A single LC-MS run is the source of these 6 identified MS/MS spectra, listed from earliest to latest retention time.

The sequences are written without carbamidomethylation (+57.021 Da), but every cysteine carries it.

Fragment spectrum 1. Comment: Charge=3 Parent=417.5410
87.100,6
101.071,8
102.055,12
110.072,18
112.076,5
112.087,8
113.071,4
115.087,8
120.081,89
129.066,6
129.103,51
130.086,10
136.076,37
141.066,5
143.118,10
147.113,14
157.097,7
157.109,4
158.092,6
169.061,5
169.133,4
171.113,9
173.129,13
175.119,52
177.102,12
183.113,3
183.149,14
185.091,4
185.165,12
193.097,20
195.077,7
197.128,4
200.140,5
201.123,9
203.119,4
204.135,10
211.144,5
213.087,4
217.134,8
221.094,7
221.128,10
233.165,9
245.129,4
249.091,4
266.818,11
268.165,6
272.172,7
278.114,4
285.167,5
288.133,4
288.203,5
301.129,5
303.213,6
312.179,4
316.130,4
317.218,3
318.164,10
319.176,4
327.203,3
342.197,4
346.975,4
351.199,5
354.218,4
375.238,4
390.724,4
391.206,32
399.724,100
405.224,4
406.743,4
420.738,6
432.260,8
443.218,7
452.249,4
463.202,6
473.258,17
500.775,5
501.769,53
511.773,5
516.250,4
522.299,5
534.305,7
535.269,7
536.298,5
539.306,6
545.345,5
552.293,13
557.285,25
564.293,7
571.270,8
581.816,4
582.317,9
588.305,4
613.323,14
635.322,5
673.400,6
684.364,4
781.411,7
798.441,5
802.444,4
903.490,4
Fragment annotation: y1 +R at 175.12 | y2 +P at 272.17 | y4 +CR at 588.31 | y5²⁺ +I at 351.20 | y6 +P at 798.44 | y6²⁺ at 399.72 | y7²⁺ +F at 473.26 | y8²⁺ +G at 501.77 | y9²⁺ +T at 552.29 | b2 +M(+15.99)T at 249.09 | y1-H2O at 157.11 | y1-NH3 at 158.09 | y5-NH3 at 684.36 | y6-NH3 at 781.41 | b2-CH4SO at 185.09 | a2 at 221.09 | a3 at 278.11 | imm(R-NH3) at 112.09 | imm(F) at 120.08
ID: M(+15.99)TGFPICRPR
Reliability: high, 99%
Not ruled out: nothing close
Mods: oxidation on M1
Neutral mass: 1249.601 Da

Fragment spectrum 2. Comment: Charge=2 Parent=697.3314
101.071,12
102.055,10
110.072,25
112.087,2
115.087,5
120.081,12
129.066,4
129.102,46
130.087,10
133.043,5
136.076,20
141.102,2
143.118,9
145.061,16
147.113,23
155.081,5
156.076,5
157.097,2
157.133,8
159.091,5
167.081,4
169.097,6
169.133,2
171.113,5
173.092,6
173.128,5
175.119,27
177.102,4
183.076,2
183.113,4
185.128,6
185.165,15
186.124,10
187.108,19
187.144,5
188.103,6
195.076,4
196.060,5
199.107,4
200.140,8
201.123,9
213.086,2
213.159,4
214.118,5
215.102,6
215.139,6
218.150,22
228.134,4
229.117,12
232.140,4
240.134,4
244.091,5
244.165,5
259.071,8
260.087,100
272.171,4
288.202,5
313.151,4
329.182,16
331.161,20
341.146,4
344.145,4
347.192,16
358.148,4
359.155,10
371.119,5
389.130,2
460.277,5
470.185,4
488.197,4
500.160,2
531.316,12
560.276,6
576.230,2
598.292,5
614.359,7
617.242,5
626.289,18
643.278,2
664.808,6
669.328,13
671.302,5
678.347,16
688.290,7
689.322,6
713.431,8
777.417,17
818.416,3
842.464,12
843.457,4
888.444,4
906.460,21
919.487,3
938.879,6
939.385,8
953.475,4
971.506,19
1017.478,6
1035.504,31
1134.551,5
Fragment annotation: y1 +K at 147.11 | y2 +A at 218.15 | y3 +E at 347.19 | y4 +I at 460.28 | y5 +A at 531.32 | y6 +M(+15.99) at 678.35 | y7 +V at 777.42 | y8 +E at 906.46 | y9 +E at 1035.50 | b2 +SG at 145.06 | b3 +D at 260.09 | b4 +V at 359.16 | b5 +E at 488.20 | b6 +E at 617.24 | y1-H2O at 129.10 | y1-NH3 at 130.09 | y2-H2O at 200.14 | y2-NH3 at 201.12 | y3-H2O at 329.18 | y6-NH3²⁺ at 331.16 | y8-CH4SO at 842.46 | y8-H2O at 888.44 | y9-CH4SO at 971.51 | b4-H2O at 341.15 | b5-H2O at 470.19 | int(AI-CO) at 157.13 | int(AI) at 185.13 | int(DV-CO) at 187.11 | int(DV) at 215.10 | int(VE) at 229.12 | int(DVE) at 344.15 | imm(E) at 102.06
ID: SGDVEEVM(+15.99)AIEAK
Reliability: high, 99%
Not ruled out: nothing close
Mods: oxidation on M8
Neutral mass: 1392.648 Da

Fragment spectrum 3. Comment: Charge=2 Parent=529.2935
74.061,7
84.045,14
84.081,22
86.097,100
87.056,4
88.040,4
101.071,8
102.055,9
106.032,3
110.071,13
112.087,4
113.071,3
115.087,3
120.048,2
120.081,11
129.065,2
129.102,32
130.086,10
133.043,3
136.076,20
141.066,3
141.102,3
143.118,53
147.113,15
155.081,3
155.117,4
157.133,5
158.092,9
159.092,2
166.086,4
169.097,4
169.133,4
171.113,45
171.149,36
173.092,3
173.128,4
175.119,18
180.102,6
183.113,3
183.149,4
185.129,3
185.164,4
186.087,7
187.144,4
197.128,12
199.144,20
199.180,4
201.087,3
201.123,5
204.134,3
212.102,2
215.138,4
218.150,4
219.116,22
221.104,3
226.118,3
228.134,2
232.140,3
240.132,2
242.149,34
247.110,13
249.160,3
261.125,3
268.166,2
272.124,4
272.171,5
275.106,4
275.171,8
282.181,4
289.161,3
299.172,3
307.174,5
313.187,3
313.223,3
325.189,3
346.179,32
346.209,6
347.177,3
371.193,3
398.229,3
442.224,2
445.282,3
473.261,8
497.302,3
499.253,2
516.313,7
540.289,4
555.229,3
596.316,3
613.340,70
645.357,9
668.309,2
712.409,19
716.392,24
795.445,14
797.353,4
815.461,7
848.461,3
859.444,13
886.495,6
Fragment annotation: y1 +R at 175.12 | y2 +G at 232.14 | y3 +G at 289.16 | y6 +PNL at 613.34 | y6²⁺ at 307.17 | y7 +V at 712.41 | y8 +M(+15.99) at 859.44 | b2 +VV at 199.14 | b3 +M(+15.99) at 346.18 | y1-NH3 at 158.09 | y6-NH3 at 596.32 | y8-CH4SO at 795.45 | b3-CH4SO at 282.18 | a2 at 171.15 | int(LGG) at 228.13 | int(PNL) at 325.19 | imm(L/I) at 86.10 | imm(N) at 87.06 | imm(R-NH3) at 112.09
ID: VVM(+15.99)VPNLGGR
Reliability: high, 99%
Not ruled out: nothing close
Mods: oxidation on M3
Species: Moorella thermoacetica
Neutral mass: 1056.572 Da
Another precursor seems to contribute: GLAVAEAVAGAK (2+), giving y1 at 147.11 | b2 at 171.11 | y2 at 218.15 | b3 at 242.15 | y3 at 275.17 | y4 at 346.21 | y6 at 516.31 | y7 at 645.36 | y8 at 716.39 | y9 at 815.46 | y10 at 886.50

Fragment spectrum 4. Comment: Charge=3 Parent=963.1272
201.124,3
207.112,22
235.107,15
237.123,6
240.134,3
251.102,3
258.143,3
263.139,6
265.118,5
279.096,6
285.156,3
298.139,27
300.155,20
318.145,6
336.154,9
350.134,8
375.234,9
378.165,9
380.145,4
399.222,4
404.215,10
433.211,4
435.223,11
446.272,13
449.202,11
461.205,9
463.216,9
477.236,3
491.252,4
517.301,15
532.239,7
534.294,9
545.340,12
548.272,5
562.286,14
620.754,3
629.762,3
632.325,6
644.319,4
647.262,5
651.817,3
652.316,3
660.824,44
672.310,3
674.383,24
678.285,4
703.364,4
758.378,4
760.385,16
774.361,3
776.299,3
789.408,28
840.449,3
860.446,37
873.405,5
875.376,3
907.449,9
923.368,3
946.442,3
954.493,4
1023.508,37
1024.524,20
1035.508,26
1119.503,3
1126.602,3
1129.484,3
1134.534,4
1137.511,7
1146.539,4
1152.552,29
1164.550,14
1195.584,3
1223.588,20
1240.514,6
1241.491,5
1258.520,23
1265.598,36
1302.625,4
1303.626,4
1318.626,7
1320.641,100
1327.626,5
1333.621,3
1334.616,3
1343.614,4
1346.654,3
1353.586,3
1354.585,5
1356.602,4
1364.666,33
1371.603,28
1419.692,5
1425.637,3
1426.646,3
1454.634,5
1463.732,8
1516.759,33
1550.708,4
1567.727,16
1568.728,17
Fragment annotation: y3 +SLR at 375.23 | y4 +A at 446.27 | y5 +V at 545.34 | y6 +E at 674.38 | y7 +D at 789.41 | y8 +A at 860.45 | y9 +Y at 1023.51 | y10 +E at 1152.55 | y11 +A at 1223.59 | y12 +P at 1320.64 | y12²⁺ at 660.82 | y14 +PV at 1516.76 | b2 +AY at 235.11 | b3 +T at 336.15 | b10 at 1129.48 | b11 +E at 1258.52 | b11²⁺ at 629.76 | b12 +I at 1371.60 | b14 +PV at 1567.73 | y10-H2O at 1134.53 | y12-H2O at 1302.63 | y12-H2O²⁺ at 651.82 | y12-NH3²⁺ at 652.32 | y24-NH3²⁺ at 1318.63 | b3-H2O at 318.15 | b11-H2O at 1240.51 | b11-NH3 at 1241.49 | b11-H2O²⁺ at 620.75 | b12-H2O at 1353.59 | b12-NH3 at 1354.59 | b14-NH3 at 1550.71 | a2 at 207.11 | a12 at 1343.61 | int(SL) at 201.12 | int(YT-CO) at 237.12 | int(EK-H2O) at 240.13 | int(YD-CO) at 251.10 | int(EK) at 258.14 | int(YT) at 265.12 | int(YD) at 279.10 | int(PAE) at 298.14 | int(EVA) at 300.16 | int(YAD) at 350.13 | int(TYD) at 380.15 | int(PAEY) at 461.21 | int(PAEYA) at 532.24 | int(PAEYAD) at 647.26 | y12-H2O M+1 at 1303.63 | b14 M+1 at 1568.73
ID: AYTYDNGSEKEIPVPAEYADEVASLR
Reliability: high, 99%
Not ruled out: nothing close
Mods: none
Neutral mass: 2886.360 Da

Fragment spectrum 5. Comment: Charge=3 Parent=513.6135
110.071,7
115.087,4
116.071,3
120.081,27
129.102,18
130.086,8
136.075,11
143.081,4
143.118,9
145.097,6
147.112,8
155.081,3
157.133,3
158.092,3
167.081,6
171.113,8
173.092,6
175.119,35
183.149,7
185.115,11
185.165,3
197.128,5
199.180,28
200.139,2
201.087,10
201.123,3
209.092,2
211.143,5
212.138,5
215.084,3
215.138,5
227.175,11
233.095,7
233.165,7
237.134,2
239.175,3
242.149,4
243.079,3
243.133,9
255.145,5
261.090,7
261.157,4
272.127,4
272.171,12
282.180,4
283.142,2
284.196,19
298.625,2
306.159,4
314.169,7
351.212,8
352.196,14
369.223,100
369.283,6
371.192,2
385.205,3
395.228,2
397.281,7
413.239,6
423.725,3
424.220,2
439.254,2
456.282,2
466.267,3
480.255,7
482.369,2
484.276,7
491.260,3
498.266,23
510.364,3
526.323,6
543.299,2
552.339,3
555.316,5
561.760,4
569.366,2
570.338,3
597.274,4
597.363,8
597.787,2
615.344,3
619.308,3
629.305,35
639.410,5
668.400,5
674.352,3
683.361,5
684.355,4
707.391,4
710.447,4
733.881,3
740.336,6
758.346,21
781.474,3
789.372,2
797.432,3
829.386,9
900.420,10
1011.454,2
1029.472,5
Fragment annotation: y1 +R at 175.12 | y2 +P at 272.17 | y3 +P at 369.22 | y3²⁺ at 185.12 | y4 +E at 498.27 | y5 +M at 629.31 | y6 +E at 758.35 | y7 +A at 829.39 | y8 +A at 900.42 | y9 +E at 1029.47 | b2 +II at 227.18 | b3 +G at 284.20 | b4 +L at 397.28 | b5 +L at 510.36 | b6 +E at 639.41 | b7 +A at 710.45 | b8 +A at 781.47 | y1-NH3 at 158.09 | y2-NH3 at 255.15 | y3-H2O at 351.21 | y3-NH3 at 352.20 | y4-H2O at 480.26 | y6-H2O at 740.34 | y9-H2O at 1011.45 | y11-H2O²⁺ at 619.31 | a2 at 199.18 | a4 at 369.28 | a5 at 482.37 | int(AA-CO) at 115.09 | int(AA) at 143.08 | int(IG-CO) at 143.12 | int(IG) at 171.11 | int(EA-CO) at 173.09 | int(EA) at 201.09 | int(LE-CO) at 215.14 | int(EM-CO) at 233.10 | int(EM-H2O) at 243.08 | int(LE) at 243.13 | int(EM) at 261.09 | int(LEA) at 314.17 | int(LEAA) at 385.21 | int(GLLE) at 413.24
ID: IIGLLEAAEMEPPR
Reliability: high, 99%
Not ruled out: nothing close
Mods: none
Neutral mass: 1537.819 Da

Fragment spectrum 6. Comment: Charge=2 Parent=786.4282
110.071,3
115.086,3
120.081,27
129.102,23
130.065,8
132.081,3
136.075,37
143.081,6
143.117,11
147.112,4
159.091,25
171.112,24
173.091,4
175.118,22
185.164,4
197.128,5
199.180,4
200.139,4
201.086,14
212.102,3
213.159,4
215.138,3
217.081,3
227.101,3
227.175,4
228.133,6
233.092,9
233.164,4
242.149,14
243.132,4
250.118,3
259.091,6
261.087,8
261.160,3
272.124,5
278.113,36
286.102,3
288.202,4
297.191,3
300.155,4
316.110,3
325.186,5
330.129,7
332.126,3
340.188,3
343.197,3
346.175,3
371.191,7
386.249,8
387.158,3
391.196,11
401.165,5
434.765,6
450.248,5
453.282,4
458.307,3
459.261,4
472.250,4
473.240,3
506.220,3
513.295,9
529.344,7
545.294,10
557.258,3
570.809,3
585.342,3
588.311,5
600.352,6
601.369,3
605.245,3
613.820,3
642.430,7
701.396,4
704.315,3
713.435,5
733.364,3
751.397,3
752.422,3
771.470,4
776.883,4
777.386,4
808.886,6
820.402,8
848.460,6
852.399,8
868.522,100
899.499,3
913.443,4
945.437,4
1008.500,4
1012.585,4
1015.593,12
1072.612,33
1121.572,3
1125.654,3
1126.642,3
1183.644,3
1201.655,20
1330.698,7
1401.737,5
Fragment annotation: y1 +R at 175.12 | y2 +L at 288.20 | y4 +AV at 458.31 | y5 +A at 529.34 | y6 +I at 642.43 | y7 +E at 771.47 | y8 +P at 868.52 | y8²⁺ at 434.77 | y9 +F at 1015.59 | y10 +G at 1072.61 | y11 +E at 1201.66 | y12 +E at 1330.70 | y13 +A at 1401.74 | b2 +VA at 171.11 | b3 +A at 242.15 | b4 +E at 371.19 | b6 +EG at 557.26 | y11-H2O at 1183.64 | a2 at 143.12 | a4 at 343.20 | int(AA-CO) at 115.09 | int(AA) at 143.08 | int(AE-CO) at 173.09 | int(VL-CO) at 185.16 | int(AE) at 201.09 | int(VL) at 213.16 | int(EI-CO) at 215.14 | int(PE) at 227.10 | int(EI) at 243.13 | int(EE) at 259.09 | int(AAE) at 272.12 | int(EEG) at 316.11 | int(AEE) at 330.13 | int(PEI) at 340.19 | int(AAEE) at 401.17 | imm(F) at 120.08
ID: VAAEEGFPEIAAVLR
Reliability: high, 99%
Not ruled out: nothing close
Mods: none
Neutral mass: 1570.842 Da

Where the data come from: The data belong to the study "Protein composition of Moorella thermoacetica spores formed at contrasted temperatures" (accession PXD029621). This sample is of Moorella thermoacetica ATCC 39073 origin. Spores lysed by bead beating, proteins given a short SDS-PAGE migration and in-gel trypsin digestion; nanoLC C18 75-min gradient on a Q Exactive Plus, data-dependent HCD, label-free spectral counting. Enzymatic digestion was performed using trypsin. The peptide ions were fragmented by HCD; the mass spectrometer was Exactive Plus.